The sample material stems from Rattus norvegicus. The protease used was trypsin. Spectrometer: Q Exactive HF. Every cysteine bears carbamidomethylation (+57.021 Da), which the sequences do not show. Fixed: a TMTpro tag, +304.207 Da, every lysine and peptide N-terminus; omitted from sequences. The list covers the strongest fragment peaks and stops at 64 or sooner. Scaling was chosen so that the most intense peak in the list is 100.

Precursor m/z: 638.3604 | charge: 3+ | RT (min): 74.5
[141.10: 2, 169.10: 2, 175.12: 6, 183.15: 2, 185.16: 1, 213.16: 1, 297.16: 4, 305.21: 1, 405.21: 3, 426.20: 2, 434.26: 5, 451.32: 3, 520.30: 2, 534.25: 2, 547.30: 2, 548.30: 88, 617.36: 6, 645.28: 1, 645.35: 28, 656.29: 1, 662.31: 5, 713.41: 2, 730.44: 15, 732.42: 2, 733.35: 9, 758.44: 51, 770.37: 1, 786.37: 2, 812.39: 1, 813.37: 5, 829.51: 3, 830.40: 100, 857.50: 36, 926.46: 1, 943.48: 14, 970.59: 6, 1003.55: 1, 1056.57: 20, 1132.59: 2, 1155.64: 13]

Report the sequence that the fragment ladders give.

Converting the precursor at m/z 638.3604 (3+) to neutral mass gives 1912.059 Da.

y ions in order from the C-terminus, measured from water plus a proton (19.018):
y1 175.12: +156.10 = R
y3 405.21: +230.09 = possibly E + T, or M + V
y4 534.25: +129.04 = E
y5 662.31: +128.06 = Q
y6 733.35: +71.04 = A
y7 830.40: +97.05 = P
y8 943.48: +113.08 = L/I
y9 1056.57: +113.09 = L/I
y10 1155.64: +99.07 = V
Subtracting the last y ion from MH+: 757.43 = residues left unassigned

We read the b series from the N-terminus, starting from a proton (1.007):
b1 434.26: +433.25 = E with the terminal +304.21
b2 548.30: +114.04 = N
b3 645.35: +97.05 = P
b4 758.44: +113.09 = L/I
b5 857.50: +99.06 = V
b6 970.59: +113.09 = L/I

These steps get as far as ENPLVLLPAQE<gap 230.09>R, leaving the gaps open. Any L could be I.

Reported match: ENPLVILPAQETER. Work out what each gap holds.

230.09 Da is TE, whose residues add up to 230.090.
Whole peptide: calculated 1912.059 Da, measured 1912.059.

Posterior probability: 0.99
Fragment matches:
int PA-CO: 141.10
int PA: 169.10
y1: 175.12
int LV-CO: 185.16
int LV: 213.16
int PAQ: 297.16
cleaved tag: 305.21
y3: 405.21
int PAQE: 426.20
b1: 434.26
a2: 520.30
y4: 534.25
b2: 548.30
a3: 617.36
y5-NH3: 645.28
b3: 645.35
int PAQETE: 656.29
y5: 662.31
a4: 730.44
y6: 733.35
b4: 758.44
y7-H2O: 812.39
y7-NH3: 813.37
a5: 829.51
y7: 830.40
b5: 857.50
y8-NH3: 926.46
y8: 943.48
b6: 970.59
y9: 1056.57
y10: 1155.64